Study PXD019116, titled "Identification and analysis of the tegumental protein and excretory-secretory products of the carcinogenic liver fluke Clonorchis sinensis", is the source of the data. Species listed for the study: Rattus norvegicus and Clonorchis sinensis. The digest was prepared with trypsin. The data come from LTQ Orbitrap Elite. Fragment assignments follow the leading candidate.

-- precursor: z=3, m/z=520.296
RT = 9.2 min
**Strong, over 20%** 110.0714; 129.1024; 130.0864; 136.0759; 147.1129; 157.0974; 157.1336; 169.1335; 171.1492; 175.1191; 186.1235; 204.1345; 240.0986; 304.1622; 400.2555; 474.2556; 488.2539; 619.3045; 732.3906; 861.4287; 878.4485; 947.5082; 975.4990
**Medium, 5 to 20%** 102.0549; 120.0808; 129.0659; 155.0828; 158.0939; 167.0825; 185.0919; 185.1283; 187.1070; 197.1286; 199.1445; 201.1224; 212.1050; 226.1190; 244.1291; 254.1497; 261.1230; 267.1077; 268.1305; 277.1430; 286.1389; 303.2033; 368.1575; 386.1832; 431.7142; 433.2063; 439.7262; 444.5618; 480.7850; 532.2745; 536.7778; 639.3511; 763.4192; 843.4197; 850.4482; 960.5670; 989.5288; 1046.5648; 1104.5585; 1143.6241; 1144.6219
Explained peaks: 102.05 -> imm. E, 110.07 -> imm. H, 129.10 -> y1-H2O, 130.09 -> y1-NH3, 147.11 -> y1, 157.13 -> a2, 185.13 -> b2, 186.12 -> y2-H2O, 187.11 -> y2-NH3, 204.13 -> y2, 254.15 -> PVG internal, 268.13 -> PST-H2O internal, 286.14 -> PST internal, 303.20 -> y3, 368.16 -> TEH internal, 400.26 -> y4, 639.35 -> y12++, 960.57 -> y9
Peptide call: ALPSTEHRPGIPVGK 0.99
Modified residues: none
Calculated mass: 1557.8627 Da
Backbone bonds with an ion: 7 of 14
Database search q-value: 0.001
Stretches of unproven order: A1-L2, S4-E6, H7-I11